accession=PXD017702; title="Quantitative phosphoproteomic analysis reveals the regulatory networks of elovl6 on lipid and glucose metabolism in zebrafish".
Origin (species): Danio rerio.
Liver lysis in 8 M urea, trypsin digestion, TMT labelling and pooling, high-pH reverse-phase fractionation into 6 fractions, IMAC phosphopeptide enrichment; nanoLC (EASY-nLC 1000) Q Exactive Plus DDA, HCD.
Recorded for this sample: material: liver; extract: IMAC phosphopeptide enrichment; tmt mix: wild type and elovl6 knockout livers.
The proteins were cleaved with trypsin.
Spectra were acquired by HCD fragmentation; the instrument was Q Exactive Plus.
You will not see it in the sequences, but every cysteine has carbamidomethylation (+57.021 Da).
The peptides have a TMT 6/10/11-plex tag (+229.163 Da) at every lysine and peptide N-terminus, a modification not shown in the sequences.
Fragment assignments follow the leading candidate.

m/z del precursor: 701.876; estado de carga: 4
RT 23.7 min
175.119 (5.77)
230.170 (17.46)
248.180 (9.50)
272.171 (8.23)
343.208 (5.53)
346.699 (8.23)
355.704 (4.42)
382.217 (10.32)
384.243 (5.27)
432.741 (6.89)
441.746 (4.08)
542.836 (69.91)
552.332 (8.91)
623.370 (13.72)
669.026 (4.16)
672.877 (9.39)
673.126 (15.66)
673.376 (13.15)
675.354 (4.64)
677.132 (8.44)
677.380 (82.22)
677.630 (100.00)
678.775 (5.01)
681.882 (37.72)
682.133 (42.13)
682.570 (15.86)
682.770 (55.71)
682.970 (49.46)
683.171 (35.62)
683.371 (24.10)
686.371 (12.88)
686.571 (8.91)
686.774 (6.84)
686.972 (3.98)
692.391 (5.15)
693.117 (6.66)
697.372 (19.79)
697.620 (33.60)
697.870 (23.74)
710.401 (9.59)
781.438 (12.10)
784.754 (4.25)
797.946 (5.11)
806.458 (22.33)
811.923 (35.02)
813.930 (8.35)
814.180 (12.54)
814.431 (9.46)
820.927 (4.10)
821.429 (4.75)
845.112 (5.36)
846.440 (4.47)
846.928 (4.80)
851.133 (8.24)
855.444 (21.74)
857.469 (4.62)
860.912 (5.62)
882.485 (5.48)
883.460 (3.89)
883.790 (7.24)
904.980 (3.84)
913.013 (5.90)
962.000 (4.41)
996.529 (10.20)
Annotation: y(1) +R 175.119, y(2) +P 272.171, y(3) +A 343.208, y(8)^2 542.836, y(14)^2 855.444, y(15)^2 +V 904.980, y(16)^2 +N 962.000, y(17)^3 +T 675.354, b(2) +PG 384.243, b(4) +PA 552.332, b(5) +A 623.370, b(6) +S 710.401, b(7) +A 781.438, b(8) +T 882.485, b(9) +N 996.529, b(16)^2 860.912, b(21)^3 821.429, b(22)^3 +A 845.112, y(14)-98^2 806.458, y(14)-18^2 846.440, y(14)-17^2 846.928, y(16)-98^2 913.013, b(6)-18 692.391, b(16)-98^2 811.923, precursor-98^4 677.380, precursor-18^4 697.372, precursor-17^4 697.620, tag ion 230.170, precursor-98^4 13C 677.630, precursor-17^4 13C 697.870
Assignment: PGPAASATNVGASSRS[Phospho]PSKTVAPR
Probability correct: 0.90
Other possibilities: nothing close
Mods: phosphorylation on S16
Theoretical neutral mass: 2803.4748 Da
Explained intensity: 55%
Backbone bonds with an ion: 12 of 23
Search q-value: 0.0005
Source protein: Protein transport protein Sec61 subunit beta (sec61b, Q6DGH3)
Residues: 2-25
Species: Danio rerio
Precursor neutral mass: 2803.475 Da